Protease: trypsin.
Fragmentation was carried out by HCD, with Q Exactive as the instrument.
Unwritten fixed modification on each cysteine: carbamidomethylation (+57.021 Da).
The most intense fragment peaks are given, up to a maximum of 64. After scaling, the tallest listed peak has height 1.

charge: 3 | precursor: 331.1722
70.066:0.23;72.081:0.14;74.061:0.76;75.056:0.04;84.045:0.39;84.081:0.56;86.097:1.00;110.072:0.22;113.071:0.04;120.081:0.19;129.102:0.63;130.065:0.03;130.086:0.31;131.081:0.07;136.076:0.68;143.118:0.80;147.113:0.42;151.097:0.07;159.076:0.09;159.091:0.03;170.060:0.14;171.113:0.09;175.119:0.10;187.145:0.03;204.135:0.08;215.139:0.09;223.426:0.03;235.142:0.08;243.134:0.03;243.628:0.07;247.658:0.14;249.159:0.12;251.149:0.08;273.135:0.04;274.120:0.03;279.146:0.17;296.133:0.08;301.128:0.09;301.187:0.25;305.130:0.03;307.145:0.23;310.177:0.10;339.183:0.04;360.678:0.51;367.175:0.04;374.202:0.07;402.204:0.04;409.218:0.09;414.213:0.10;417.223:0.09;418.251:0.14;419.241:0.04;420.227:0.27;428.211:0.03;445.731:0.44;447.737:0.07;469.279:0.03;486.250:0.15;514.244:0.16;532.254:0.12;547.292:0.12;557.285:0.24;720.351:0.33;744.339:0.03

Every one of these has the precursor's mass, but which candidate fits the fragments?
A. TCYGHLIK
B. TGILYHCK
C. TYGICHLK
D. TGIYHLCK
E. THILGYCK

Candidate D. Matches (b and y ions) = 4 for A, 8 for B, 5 for C, 11 for D and 4 for E.

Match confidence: very high
Explained peaks: y1^2+ at 74.06, imm. K-NH3 at 84.08, imm. L/I at 86.10, imm. H at 110.07, y1-H2O at 129.10, y1-NH3 at 130.09, a2 at 131.08, imm. Y at 136.08, GI-CO internal at 143.12, y1 at 147.11, b2 at 159.08, GI internal at 171.11, HL internal at 251.15, YH-CO internal at 273.14, LC internal at 274.12, y4^2+ at 279.15, YH internal at 301.13, y2 at 307.15, y5^2+ at 360.68, IYH internal at 414.21, y6^2+ at 417.22, y3 at 420.23, y7^2+ at 445.73, y4 at 557.29, y5 at 720.35